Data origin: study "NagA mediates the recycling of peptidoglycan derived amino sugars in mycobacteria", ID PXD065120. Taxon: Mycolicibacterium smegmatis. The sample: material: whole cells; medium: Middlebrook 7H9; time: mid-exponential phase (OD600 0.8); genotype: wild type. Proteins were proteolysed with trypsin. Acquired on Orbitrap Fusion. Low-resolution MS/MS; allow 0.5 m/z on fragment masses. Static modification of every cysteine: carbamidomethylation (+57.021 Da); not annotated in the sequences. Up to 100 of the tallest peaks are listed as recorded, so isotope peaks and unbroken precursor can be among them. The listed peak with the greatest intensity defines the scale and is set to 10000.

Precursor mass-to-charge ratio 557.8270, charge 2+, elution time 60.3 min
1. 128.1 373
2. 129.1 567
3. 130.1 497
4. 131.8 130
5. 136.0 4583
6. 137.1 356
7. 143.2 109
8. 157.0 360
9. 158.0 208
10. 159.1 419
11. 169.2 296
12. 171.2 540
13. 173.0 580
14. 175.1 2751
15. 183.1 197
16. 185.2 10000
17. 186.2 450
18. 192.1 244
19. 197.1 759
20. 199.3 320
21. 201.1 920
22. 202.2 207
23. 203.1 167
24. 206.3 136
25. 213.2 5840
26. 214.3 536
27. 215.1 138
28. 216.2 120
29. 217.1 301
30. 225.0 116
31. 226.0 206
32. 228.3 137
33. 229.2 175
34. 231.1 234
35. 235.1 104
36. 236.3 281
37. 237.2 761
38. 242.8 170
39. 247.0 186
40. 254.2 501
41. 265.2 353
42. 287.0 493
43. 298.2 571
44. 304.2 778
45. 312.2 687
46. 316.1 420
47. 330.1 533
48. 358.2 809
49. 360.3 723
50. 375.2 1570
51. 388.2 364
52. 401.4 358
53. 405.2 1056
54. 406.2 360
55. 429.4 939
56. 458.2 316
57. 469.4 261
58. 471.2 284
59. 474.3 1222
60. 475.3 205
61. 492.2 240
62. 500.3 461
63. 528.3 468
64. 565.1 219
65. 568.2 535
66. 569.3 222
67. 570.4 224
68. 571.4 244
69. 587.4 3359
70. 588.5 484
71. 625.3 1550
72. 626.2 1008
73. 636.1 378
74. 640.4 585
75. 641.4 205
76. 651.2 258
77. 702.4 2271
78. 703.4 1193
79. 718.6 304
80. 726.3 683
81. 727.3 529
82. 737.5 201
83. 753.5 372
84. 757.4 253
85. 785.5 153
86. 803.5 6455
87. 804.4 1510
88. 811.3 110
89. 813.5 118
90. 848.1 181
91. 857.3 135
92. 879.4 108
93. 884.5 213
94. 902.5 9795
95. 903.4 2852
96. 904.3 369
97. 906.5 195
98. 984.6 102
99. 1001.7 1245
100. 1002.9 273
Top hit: IVVTDLVAER (confidence 99%)
PTMs: none | Monoisotopic mass: 1113.6394 Da | Precursor mass error: +0.1 ppm | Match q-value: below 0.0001 | Neutral mass: 1113.639 Da | Residues whose order the peaks leave open: none
Peaks accounted for: 175.1 y1, 304.2 y2, 375.2 y3, 474.3 y4, 587.4 y5, 702.4 y6, 803.5 y7, 902.5 y8, 1001.7 y9, 213.2 b2, 312.2 b3, 528.3 b5, 358.2 y3-NH3, 570.4 y5-NH3, 884.5 y8-H2O, 185.2 a2, 500.3 a5, 475.3 y4 13C, 588.5 y5 13C, 703.4 y6 13C, 804.4 y7 13C, 903.4 y8 13C